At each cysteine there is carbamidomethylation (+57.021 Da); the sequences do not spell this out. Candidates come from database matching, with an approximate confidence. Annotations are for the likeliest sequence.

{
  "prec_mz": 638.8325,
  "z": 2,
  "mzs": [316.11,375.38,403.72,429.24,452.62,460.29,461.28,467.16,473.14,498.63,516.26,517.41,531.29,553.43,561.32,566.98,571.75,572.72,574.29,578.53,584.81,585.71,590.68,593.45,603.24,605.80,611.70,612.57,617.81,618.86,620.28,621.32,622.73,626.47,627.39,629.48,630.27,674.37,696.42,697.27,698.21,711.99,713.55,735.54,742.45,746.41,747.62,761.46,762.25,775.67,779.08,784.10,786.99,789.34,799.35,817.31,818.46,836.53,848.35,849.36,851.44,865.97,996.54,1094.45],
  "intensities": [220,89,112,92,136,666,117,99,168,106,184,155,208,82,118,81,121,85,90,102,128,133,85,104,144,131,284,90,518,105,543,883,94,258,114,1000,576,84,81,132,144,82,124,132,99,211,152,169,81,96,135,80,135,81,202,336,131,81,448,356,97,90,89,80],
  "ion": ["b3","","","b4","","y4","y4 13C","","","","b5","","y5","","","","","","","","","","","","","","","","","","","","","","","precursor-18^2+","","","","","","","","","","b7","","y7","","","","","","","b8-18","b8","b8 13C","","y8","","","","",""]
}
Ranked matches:
1) SDLLSMVAGLDR (near certain)
Modifications: none
Formula: C53H93N15O19S
Theoretical neutral mass: 1275.6493 Da
Mass error: +0.9 ppm
Explained intensity: 33%
Bonds covered: 5 of 11
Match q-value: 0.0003
Protein match: Plastid lipid-associated protein/fibrillin conserved domain-containing protein (KP509_21G083500, A0A8T2SBY2)
Residues: 75-86
Precursor neutral mass: 1275.650 Da

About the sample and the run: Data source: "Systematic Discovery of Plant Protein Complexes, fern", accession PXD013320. This one is from Ceratopteris richardii. The enzyme used for digestion was trypsin. Acquired on Orbitrap Fusion. Fragment m/z values are accurate only to about 0.5.